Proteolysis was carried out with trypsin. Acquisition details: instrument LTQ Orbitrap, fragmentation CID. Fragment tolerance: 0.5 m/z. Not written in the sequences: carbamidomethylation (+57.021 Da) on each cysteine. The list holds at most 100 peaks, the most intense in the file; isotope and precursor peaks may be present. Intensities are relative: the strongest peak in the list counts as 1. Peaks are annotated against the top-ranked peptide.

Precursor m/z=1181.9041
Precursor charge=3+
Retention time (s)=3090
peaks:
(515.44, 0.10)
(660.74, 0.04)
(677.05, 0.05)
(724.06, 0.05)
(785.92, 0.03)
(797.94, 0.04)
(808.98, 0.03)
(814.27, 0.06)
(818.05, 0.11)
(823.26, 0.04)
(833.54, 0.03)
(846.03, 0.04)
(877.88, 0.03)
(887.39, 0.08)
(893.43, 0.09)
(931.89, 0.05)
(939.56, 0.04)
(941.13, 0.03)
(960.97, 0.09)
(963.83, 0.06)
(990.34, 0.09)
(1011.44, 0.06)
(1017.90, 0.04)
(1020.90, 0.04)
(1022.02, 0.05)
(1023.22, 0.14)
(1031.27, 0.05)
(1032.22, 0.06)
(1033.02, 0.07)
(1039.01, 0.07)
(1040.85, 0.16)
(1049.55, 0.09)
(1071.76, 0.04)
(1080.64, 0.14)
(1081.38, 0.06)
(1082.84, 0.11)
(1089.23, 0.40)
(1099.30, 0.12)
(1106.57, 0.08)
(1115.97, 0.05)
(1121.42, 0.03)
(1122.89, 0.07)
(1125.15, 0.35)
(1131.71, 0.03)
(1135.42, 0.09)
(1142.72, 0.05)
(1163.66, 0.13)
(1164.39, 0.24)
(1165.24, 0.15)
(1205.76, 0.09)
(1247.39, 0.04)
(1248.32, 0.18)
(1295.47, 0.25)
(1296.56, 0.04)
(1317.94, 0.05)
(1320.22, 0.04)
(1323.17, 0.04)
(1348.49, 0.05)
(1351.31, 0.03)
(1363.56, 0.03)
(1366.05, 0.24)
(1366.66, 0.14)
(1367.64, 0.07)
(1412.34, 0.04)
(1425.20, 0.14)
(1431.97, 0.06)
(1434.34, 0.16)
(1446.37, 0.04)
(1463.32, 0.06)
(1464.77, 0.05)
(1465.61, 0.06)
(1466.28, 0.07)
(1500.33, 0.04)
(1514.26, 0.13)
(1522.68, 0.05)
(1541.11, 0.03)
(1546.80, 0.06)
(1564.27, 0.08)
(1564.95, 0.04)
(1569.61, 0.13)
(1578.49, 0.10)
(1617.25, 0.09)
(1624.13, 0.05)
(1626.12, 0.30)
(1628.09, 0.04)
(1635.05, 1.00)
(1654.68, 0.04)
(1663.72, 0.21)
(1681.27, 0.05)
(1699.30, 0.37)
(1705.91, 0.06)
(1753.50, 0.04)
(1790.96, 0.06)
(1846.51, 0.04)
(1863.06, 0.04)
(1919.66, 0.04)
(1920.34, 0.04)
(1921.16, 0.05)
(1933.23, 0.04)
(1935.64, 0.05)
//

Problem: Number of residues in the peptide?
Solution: Residue count: 32.

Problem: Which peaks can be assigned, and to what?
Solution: y9+ 1049.55, y10+ 1164.39, y11+ 1295.47, y12+ 1366.66, y13+ 1465.61, y14+ 1522.68, y17++ 941.13, y18++ 990.34, y19++ 1040.85, y28++ 1564.27, b17++ 960.97, b18++ 1011.44, b20++ 1089.23, b21++ 1125.15, b23++ 1248.32, b26++ 1434.34, b27++ 1514.26, b28++ 1578.49, b29++ 1635.05, b31++ 1699.30, y12-H2O+ 1348.49, b14-H2O+ 1546.80, b20-H2O++ 1080.64, b26-H2O++ 1425.20, b28-H2O++ 1569.61, b29-H2O++ 1626.12, b30++ or b15+ 1663.72, y10+ isotope 1165.24, y11+ isotope 1296.56, y12+ isotope 1367.64

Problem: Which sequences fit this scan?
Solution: TLTTSEALFKELETVQETGVAMDNEECEIGAK, probability 99%

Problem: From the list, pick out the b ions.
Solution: b17, b18, b20, b21, b23, b26, b27, b28, b29 and b31.

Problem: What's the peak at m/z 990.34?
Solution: m/z 990.34 corresponds to y18++, i.e. the last 18 residues (VQETGVAMDNEECEIGAK), charge 2+.

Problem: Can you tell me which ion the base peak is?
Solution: m/z 1635.05 is assigned as b29++, that is, the first 29 residues (TLTTSEALFKELETVQETGVAMDNEECEI), charge 2+.

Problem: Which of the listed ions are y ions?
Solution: y9, y10, y11, y12, y13, y14, y17, y18, y19 and y28.